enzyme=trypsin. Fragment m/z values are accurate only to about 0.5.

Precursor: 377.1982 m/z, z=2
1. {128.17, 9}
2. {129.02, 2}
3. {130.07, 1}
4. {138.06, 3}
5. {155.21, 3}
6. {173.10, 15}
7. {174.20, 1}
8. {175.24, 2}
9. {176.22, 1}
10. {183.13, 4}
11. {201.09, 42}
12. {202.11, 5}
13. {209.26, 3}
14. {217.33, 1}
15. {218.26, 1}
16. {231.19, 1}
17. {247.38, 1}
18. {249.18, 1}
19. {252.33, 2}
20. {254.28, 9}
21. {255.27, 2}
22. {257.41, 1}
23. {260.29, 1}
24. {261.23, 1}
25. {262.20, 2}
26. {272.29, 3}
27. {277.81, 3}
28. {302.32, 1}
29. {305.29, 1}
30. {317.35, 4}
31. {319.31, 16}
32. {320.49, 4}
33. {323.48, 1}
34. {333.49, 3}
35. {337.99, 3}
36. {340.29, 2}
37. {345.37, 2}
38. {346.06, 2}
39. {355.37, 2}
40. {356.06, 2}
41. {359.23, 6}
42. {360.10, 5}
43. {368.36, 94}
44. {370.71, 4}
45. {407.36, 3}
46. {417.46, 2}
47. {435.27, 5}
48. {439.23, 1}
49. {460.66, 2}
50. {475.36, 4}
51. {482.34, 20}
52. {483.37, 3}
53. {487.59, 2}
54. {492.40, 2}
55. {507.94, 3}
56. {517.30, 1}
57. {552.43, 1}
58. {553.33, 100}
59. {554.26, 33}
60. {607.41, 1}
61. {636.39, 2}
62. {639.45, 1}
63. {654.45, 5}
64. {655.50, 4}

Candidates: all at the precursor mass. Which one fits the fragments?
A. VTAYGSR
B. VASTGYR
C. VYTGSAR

A
Match counts for b and y ions: 10 for A, 4 for B and 4 for C.

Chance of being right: 99%
Ions assigned: 173.10 a2, 175.24 y1, 183.13 b2-H2O, 201.09 b2, 254.28 b3-H2O, 272.29 b3, 319.31 y3, 368.36 precursor-H2O^2, 407.36 a4, 435.27 b4, 482.34 y4, 483.37 y4 iso1, 553.33 y5, 554.26 y5 iso1, 636.39 y6-H2O, 654.45 y6